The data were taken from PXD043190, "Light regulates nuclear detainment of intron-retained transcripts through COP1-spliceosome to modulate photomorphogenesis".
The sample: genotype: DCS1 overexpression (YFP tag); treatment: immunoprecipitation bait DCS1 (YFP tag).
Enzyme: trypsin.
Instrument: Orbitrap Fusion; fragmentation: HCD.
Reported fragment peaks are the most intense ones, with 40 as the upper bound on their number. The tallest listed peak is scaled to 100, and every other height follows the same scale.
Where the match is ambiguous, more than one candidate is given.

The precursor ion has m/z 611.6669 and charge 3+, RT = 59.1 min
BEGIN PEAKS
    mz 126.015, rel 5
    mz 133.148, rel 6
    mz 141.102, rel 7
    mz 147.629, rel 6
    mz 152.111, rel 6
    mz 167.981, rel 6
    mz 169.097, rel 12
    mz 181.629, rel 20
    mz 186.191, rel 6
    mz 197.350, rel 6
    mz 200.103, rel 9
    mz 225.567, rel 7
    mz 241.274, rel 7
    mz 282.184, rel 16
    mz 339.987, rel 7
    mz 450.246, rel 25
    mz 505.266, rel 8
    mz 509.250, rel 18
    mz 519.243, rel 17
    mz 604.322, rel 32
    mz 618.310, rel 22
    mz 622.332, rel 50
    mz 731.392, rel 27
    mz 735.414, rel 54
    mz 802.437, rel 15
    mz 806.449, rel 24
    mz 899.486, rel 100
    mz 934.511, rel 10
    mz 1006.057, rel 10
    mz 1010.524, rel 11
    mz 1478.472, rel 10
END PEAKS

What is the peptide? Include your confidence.
VHNASLIAQPALVENEK [confident, 99%]

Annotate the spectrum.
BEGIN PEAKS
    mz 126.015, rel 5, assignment ?
    mz 133.148, rel 6, assignment ?
    mz 141.102, rel 7, assignment int(PA-CO)
    mz 147.629, rel 6, assignment ?
    mz 152.111, rel 6, assignment ?
    mz 167.981, rel 6, assignment ?
    mz 169.097, rel 12, assignment int(PA)
    mz 181.629, rel 20, assignment ?
    mz 186.191, rel 6, assignment ?
    mz 197.350, rel 6, assignment ?
    mz 200.103, rel 9, assignment int(AQ)
    mz 225.567, rel 7, assignment ?
    mz 241.274, rel 7, assignment ?
    mz 282.184, rel 16, assignment ?
    mz 339.987, rel 7, assignment ?
    mz 450.246, rel 25, assignment y8²⁺
    mz 505.266, rel 8, assignment y9-H2O²⁺
    mz 509.250, rel 18, assignment b5
    mz 519.243, rel 17, assignment y4
    mz 604.322, rel 32, assignment b6-H2O
    mz 618.310, rel 22, assignment y5
    mz 622.332, rel 50, assignment b6
    mz 731.392, rel 27, assignment y6
    mz 735.414, rel 54, assignment b7
    mz 802.437, rel 15, assignment y7
    mz 806.449, rel 24, assignment b8
    mz 899.486, rel 100, assignment y8
    mz 934.511, rel 10, assignment b9
    mz 1006.057, rel 10, assignment ?
    mz 1010.524, rel 11, assignment y9-NH3
    mz 1478.472, rel 10, assignment ?
END PEAKS

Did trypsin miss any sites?
Zero missed sites.

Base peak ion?
The ion observed at m/z 899.486 is y8. It represents the last 8 residues (PALVENEK), charge 1+.

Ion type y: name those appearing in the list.
y4, y5, y6, y7 and y8.

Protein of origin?
26S proteasome non-ATPase regulatory subunit 13 homolog A (RPN9A, Q8RWF0), residues 259 to 275; number of other genes with the same peptide: 2.